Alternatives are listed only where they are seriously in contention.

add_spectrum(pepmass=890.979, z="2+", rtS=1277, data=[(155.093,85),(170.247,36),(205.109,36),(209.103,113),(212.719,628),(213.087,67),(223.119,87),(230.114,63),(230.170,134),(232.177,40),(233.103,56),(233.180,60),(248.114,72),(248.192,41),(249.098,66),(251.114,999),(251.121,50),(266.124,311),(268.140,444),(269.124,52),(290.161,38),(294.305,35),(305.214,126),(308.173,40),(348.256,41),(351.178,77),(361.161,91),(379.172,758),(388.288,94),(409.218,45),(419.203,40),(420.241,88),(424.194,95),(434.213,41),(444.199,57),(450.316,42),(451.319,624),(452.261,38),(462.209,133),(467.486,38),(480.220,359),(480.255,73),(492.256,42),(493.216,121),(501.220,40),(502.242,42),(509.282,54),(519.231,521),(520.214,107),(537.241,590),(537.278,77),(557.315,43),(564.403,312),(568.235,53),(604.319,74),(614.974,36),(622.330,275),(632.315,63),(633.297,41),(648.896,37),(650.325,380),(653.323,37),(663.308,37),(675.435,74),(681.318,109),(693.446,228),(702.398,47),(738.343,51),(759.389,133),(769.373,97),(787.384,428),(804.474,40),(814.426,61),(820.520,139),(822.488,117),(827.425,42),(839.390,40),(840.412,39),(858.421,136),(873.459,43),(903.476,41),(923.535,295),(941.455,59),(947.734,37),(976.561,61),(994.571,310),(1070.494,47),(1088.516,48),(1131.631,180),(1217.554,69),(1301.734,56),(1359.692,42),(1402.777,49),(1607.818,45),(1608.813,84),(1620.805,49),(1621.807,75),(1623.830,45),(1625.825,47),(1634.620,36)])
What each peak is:
y1	451.319
y2	564.403
y3	693.446
y4	822.488
y5	923.535
y6	994.571
y7	1131.631
y9	1301.734
y10	1402.777
b2	251.114
b3	379.172
b4	480.220
b5	537.241
b6	650.325
b7	787.384
b8	858.421
b10	1088.516
b11	1217.554
y3-18	675.435
y4-18	804.474
y6-18	976.561
y7-18^2	557.315
b2-18	233.103
b3-18	361.161
b4-18	462.209
b5-18	519.231
b5-17	520.214
b6-18	632.315
b6-17	633.297
b7-18	769.373
b8-18	840.412
b9-18	941.455
b10-18	1070.494
a2	223.119
a3	351.178
a6	622.330
a7	759.389
internal HA	209.103
internal QT	230.114
internal HQ	266.124
internal GIH	308.173
internal TGIH	409.218
internal HQTG	424.194
whole tag	305.214
Interpretation: (ac)-AHQTGIHATEELK(tmtpro) (prob. 99%)
Modified residues: acetylation on the N-terminus and a TMTpro tag on K13; Calculated mass: 1779.9440 Da; Backbone bonds with an ion: 11 of 12; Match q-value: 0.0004; Source protein: Twinfilin actin-binding protein 2 (Twf2, B0BMY7); Taxon: Rattus norvegicus; Measured neutral mass: 1779.943 Da; Residues whose order the peaks leave open: A1-H2

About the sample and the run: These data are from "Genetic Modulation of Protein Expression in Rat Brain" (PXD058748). The sample material stems from Rattus norvegicus. Sample conditions: material: whole brain. The peptides come from proteins digested with trypsin. MS2 spectra: HCD, acquired on Orbitrap Fusion.